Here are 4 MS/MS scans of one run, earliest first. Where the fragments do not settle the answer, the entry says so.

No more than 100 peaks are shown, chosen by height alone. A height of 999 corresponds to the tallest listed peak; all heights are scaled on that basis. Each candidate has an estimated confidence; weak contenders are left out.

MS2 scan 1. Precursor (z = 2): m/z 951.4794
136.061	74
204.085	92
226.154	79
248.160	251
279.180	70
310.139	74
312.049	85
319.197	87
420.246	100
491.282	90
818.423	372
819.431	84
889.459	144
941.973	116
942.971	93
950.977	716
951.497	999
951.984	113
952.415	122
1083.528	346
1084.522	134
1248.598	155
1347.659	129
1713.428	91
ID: KPAEQVEETAPTEATATK as its M+1 isotope
ID confidence: 0.99
Peak labels: 950.977 [precursor^2+], 818.423 [y8], 1083.528 [b10], 248.160 [y2], 1248.598 [y12], 889.459 [y9], 1084.522 [b10 13C], 1347.659 [y13], 941.973 [precursor-H2O^2+], 420.246 [y4], 491.282 [y5], 319.197 [y3], 819.431 [y8 13C], 226.154 [b2], 279.180 [b3-H2O]

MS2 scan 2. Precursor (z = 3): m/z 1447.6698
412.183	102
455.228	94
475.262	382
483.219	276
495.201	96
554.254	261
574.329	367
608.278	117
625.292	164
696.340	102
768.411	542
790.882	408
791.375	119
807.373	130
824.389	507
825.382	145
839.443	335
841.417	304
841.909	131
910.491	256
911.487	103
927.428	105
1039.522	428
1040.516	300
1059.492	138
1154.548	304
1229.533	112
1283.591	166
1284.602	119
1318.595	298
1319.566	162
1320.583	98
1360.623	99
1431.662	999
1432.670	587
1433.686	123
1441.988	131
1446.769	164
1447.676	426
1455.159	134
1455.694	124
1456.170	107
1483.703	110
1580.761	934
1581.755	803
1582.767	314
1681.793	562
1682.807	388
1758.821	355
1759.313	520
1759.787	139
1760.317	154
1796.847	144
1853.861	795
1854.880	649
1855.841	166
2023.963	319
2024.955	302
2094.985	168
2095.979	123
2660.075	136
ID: APGEQAAAQPHMEIPEGTTAEEAGIGDTPSLEDEAAGHVTQAR as its M+1 isotope
ID confidence: 0.90
Peak labels: 1431.662 [b14], 1580.761 [y15], 1581.755 [y15 13C], 1853.861 [y18], 1854.880 [y18 13C], 1432.670 [b14 13C], 1681.793 [y16], 768.411 [y7], 1759.313 [y34^2+ 13C], 824.389 [b9], 1039.522 [y10], 790.882 [y15^2+], 1682.807 [y16 13C], 475.262 [y4], 574.329 [y5], 1758.821 [y34^2+], 839.443 [y8], 2023.963 [y20], 1582.767 [y15 13C2], 841.417 [y16^2+], 1154.548 [y11], 2024.955 [y20 13C], 1318.595 [b13], 483.219 [b5], 554.254 [b6], 910.491 [y9], 2094.985 [y21], 1283.591 [y12], 625.292 [b7], 1796.847 [y17], 1455.159 [y29^2+], 807.373 [b9-NH3], 1433.686 [b14 13C2], 2095.979 [y21 13C], 1284.602 [y12 13C], 608.278 [b7-NH3], 1483.703 [y14], 927.428 [y18^2+], 911.487 [y9 13C], 696.340 [b8], 412.183 [internal PGEQ], 495.201 [internal PHME]

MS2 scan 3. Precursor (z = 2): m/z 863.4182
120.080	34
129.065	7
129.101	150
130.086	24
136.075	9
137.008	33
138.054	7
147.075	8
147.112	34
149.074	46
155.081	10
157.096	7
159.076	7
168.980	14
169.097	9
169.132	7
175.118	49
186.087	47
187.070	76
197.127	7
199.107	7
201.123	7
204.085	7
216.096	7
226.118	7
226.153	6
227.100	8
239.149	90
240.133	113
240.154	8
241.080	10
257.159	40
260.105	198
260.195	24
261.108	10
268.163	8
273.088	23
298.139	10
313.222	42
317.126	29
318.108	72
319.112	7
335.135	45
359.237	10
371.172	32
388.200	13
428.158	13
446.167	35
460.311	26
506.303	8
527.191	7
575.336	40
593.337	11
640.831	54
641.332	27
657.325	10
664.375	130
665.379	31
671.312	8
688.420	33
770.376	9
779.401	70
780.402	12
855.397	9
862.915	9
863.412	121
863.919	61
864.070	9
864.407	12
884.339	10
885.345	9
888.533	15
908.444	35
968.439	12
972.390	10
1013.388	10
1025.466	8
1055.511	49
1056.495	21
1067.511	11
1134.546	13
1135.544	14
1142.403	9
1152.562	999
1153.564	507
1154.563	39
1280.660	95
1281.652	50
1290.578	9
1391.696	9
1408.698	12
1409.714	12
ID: GQMQ(+0.98)KPFEDASFALR
ID confidence: 0.50
Alternative assignments: GQ(+0.98)MQKPFEDASFALR (prob. 0.45)
Peak labels for the leading candidate: 1152.562 [y10], 1153.564 [y10 13C], 260.105 [internal QM], 664.375 [y6], 863.412 [precursor^2+], 1280.660 [y11], 187.070 [internal DA], 779.401 [y7], 863.919 [precursor^2+ 13C], 640.831 [y11^2+], 1281.652 [y11 13C], 175.118 [y1], 1055.511 [y9], 186.087 [b2], 1154.563 [y10 13C2], 908.444 [y8], 446.167 [b4], 120.080 [imm. F], 665.379 [y6 13C], 317.126 [b3], 641.332 [y11^2+ 13C], 1135.544 [y10-NH3], 1134.546 [y10-H2O], 428.158 [b4-H2O], 780.402 [y7 13C], 593.337 [y5], 359.237 [y3], 261.108 [internal QM 13C], 1391.696 [y12-H2O], 671.312 [b6], 506.303 [y4], 159.076 [internal AS], 226.153 [internal KP]

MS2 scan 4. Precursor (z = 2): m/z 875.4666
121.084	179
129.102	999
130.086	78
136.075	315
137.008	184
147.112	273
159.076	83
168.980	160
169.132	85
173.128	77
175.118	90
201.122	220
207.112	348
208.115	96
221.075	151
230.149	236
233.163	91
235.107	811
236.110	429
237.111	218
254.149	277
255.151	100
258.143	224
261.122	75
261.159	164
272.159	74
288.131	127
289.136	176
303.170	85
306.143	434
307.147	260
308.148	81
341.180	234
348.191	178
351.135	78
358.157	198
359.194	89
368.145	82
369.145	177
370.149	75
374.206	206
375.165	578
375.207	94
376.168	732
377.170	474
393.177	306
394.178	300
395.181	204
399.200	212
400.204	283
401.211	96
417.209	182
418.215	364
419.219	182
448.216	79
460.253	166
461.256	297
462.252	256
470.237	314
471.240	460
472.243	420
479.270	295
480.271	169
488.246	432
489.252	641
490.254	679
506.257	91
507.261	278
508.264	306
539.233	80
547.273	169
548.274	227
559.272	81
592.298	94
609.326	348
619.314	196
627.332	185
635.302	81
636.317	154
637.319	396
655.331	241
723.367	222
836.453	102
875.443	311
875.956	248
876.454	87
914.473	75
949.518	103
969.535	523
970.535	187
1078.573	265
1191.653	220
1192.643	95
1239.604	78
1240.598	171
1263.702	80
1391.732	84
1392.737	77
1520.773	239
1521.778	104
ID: TKEEALELINGYIQ(+0.98)K
ID confidence: 0.95
Peak labels: 129.102 [y1-H2O], 609.326 [y5], 136.075 [imm. Y], 147.112 [y1], 1078.573 [y9], 655.331 [b6-NH3], 1520.773 [y13], 230.149 [b2], 341.180 [b3-H2O], 258.143 [y2-H2O], 723.367 [y6], 1191.653 [y10], 1521.778 [y13 13C], 949.518 [y8], 836.453 [y7], 592.298 [y5-NH3], 359.194 [b3], 1391.732 [y12], 559.272 [b5], 130.086 [y1-NH3], 1392.737 [y12 13C], 914.473 [b8]

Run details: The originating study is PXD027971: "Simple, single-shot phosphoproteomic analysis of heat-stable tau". Species in the dataset: Macaca mulatta and Rattus norvegicus. Experimental condition: material: dorsolateral prefrontal cortex; time: 15.5 years of age; age group: young; extract: heat-stable fraction, total lysate (unenriched). The sample was digested using trypsin. The instrument used was Q Exactive.